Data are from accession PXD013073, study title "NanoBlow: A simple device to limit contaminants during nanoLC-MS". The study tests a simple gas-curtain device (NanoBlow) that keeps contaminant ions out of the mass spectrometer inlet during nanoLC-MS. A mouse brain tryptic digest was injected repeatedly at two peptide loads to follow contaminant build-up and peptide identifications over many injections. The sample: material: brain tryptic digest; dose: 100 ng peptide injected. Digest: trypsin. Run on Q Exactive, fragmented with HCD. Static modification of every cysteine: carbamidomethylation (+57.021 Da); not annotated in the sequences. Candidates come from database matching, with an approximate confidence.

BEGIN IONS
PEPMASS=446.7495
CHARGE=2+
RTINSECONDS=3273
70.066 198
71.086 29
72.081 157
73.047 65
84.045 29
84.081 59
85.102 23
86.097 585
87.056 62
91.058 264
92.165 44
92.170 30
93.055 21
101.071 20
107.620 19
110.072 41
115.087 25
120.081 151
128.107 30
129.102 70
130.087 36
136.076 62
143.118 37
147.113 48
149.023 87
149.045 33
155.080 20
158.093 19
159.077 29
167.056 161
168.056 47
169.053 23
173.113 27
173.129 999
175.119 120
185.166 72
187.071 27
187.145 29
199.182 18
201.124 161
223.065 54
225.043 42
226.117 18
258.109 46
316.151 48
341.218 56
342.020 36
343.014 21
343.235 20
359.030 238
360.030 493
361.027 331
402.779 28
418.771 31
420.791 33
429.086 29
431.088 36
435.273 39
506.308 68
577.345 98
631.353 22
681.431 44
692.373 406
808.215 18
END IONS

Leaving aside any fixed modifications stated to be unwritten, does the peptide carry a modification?
Nope.

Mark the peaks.
175.119 (y(1) +R), 435.273 (y(3) +LF), 506.308 (y(4) +A), 577.345 (y(5) +A), 692.373 (y(6) +D), 201.124 (b(2) +SI), 316.151 (b(3) +D), 158.093 (y(1)-NH3), 173.129 (a(2)), 159.077 (internal DA-CO), 187.071 (internal DA), 258.109 (internal DAA), 86.097 (Imm-L/I), 120.081 (Imm-F)

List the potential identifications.
SIDAALFR
Estimated confidence: 99%

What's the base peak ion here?
For m/z 173.129, the assignment is a(2): the first 2 residues (SI), charge 1+, minus CO.

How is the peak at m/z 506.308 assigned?
m/z 506.308 is identified as y(4), representing the last 4 residues (ALFR), charge 1+.

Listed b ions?
b2 and b3.